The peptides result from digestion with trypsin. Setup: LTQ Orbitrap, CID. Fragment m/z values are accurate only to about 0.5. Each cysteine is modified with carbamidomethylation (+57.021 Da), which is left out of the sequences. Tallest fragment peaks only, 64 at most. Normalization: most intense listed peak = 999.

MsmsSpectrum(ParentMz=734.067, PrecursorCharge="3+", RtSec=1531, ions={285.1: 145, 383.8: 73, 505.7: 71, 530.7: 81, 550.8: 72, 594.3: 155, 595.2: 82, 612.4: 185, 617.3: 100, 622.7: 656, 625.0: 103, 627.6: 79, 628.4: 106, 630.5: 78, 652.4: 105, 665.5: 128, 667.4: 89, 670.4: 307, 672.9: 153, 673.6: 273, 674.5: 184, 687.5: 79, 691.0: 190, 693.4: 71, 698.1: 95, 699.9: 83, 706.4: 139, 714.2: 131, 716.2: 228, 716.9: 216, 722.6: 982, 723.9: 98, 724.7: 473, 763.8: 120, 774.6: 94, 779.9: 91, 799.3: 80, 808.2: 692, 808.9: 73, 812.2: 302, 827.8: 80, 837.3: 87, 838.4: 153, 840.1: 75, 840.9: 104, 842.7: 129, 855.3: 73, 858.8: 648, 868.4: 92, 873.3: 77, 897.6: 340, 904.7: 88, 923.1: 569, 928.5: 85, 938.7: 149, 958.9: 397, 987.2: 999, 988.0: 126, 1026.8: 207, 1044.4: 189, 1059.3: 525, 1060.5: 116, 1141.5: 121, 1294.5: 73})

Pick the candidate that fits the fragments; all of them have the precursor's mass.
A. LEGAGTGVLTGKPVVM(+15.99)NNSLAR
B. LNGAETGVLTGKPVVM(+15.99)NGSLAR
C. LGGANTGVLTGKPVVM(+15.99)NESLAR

B: LNGAETGVLTGKPVVM(+15.99)NGSLAR. How many b and y ions match? 5 for A, 16 for B and 4 for C.

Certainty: confident, 98%
Marked peaks: y20^2+ 987.2; y16^2+ 808.2; y12^2+ 622.7; y17^2+ 858.8; y18^2+ 923.1; y10 1059.3; y19^2+ 958.9; y13^2+ 673.6; y21^2+ 1044.4; y11^2+ 594.3; b9-NH3 838.4; b3 285.1; b12 1141.5; y10 M+1 1060.5; y6 617.3; y15^2+ 779.9; b9-H2O 837.3; b9 855.3